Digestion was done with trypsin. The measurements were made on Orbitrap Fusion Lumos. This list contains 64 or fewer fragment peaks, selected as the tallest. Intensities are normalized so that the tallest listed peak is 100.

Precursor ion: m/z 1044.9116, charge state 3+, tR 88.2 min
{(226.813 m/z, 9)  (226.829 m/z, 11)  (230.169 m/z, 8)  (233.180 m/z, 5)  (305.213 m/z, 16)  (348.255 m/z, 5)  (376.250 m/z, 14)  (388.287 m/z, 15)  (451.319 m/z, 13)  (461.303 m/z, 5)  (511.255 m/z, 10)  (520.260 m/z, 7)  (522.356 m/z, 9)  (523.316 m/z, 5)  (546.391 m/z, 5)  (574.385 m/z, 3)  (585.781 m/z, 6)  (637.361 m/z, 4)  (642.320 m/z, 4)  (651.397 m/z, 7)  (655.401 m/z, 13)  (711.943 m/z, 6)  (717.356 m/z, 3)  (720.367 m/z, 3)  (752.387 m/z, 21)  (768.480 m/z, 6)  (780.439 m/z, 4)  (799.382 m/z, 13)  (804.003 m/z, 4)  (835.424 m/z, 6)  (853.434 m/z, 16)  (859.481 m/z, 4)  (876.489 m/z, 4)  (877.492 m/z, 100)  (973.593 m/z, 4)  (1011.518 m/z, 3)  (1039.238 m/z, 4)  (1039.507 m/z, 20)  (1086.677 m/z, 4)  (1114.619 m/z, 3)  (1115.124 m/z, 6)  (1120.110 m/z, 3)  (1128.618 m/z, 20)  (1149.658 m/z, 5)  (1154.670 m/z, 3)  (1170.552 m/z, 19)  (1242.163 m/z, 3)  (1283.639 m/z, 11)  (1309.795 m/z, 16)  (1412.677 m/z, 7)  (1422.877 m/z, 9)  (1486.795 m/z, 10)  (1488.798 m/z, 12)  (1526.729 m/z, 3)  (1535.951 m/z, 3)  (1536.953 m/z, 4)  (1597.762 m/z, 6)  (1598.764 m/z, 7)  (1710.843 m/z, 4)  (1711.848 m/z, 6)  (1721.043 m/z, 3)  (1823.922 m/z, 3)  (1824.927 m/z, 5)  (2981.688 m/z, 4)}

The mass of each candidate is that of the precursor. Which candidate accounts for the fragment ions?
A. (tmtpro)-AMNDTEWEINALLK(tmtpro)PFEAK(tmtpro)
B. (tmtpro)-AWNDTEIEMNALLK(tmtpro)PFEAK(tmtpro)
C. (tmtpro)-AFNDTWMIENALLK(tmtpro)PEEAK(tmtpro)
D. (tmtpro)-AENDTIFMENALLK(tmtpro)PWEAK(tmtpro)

Candidate C. b and y ions matched: 4 for A, 4 for B, 27 for C and 6 for D.

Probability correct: 99%
Ions assigned:
tag ion	305.21
a1	348.26
b1	376.25
y1	451.32
y2	522.36
b2	523.32
LK(tmtpro) internal	546.39
b3	637.36
y3	651.40
y6 2+	655.40
y7 2+	711.94
b4	752.39
y8 2+	768.48
y4	780.44
y9 2+	804.00
b5-H2O	835.42
b5	853.43
y5-H2O	859.48
y5	877.49
a6	1011.52
precursor-NH3 3+	1039.24
b6	1039.51
b14-NH3 2+	1120.11
b14 2+	1128.62
b7	1170.55
b8	1283.64
y6	1309.80
b9	1412.68
y7	1422.88
b10	1526.73
y8	1535.95
y8 13C	1536.95
b11	1597.76
b11 13C	1598.76
b12	1710.84
b12 13C	1711.85
y10	1721.04
b13	1823.92
b13 13C	1824.93